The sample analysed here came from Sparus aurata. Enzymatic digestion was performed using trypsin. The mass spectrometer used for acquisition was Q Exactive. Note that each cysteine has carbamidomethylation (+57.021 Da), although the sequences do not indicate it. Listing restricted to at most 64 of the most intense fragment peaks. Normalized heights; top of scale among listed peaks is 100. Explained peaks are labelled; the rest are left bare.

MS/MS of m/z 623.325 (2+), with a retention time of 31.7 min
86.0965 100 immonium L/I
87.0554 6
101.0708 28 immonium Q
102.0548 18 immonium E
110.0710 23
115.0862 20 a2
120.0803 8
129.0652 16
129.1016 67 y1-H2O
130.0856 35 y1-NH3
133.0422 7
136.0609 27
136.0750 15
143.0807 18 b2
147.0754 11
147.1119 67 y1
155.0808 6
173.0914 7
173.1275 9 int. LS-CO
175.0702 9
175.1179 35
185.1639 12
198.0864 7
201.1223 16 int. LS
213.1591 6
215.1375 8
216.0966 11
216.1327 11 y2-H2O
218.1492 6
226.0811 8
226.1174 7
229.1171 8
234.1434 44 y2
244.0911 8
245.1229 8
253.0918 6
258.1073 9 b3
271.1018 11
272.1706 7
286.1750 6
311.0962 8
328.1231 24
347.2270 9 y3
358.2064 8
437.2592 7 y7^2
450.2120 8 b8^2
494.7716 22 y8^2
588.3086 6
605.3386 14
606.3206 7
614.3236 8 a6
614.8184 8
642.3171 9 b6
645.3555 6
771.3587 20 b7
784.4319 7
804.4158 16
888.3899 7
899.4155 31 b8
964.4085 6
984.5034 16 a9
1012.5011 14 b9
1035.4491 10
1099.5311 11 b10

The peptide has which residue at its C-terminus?
K (lysine).

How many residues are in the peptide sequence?
The peptide has 11 residues.

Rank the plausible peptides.
AADDRLEQLSK
Conf.: near certain

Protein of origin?
CAP-Gly domain containing linker protein 1 (CLIP1, A0A671VVG4), residues 878 to 888.

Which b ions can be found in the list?
b2, b3, b6, b7, b8, b9 and b10.

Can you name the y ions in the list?
y1, y2, y3, y7 and y8.